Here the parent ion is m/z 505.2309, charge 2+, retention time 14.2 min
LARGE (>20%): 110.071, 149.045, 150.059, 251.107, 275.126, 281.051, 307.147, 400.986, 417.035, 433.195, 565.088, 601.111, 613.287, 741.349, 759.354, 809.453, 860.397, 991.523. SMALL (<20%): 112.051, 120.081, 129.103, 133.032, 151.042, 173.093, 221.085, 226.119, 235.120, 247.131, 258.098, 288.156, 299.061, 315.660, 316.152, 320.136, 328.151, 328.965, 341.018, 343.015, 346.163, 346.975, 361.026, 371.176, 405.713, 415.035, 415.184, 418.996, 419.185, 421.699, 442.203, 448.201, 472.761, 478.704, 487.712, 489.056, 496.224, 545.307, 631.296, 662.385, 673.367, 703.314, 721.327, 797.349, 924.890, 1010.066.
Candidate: HHASPTQTM [almost certain]
Chemical formula: C41H64N14O14S; Mass error: +2.5 ppm; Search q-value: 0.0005; Organism: Homo sapiens; Residues whose order the peaks leave open: P5-T6
Peak labels: 110.071: Imm-H | 150.059: y(1) | 247.131: a(2) | 251.107: y(2) | 275.126: b(2) | 307.147: b(6)-18^2 | 316.152: b(6)^2 | 328.151: b(3)-18 | 346.163: b(3) | 371.176: b(7)-18^2 | 415.184: b(4)-18 | 421.699: b(8)-18^2 | 433.195: b(4) | 496.224: p-18^2 | 613.287: b(6)-18 | 631.296: b(6) | 741.349: b(7)-18 | 759.354: b(7) | 860.397: b(8)

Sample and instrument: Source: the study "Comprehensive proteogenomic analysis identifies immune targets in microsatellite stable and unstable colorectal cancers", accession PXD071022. The sample was prepared from Homo sapiens. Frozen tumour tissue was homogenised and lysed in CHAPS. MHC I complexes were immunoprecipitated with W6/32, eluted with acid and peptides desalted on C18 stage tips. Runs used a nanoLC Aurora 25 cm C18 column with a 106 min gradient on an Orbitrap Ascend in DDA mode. The sample: material: primary tumor tissue (colon); clinical group: colorectal adenocarcinoma; extract: HLA class I peptides (W6/32 immunoprecipitation). The peptides were not produced by a protease digestion step. The mass spectrometer used for acquisition was Orbitrap Ascend.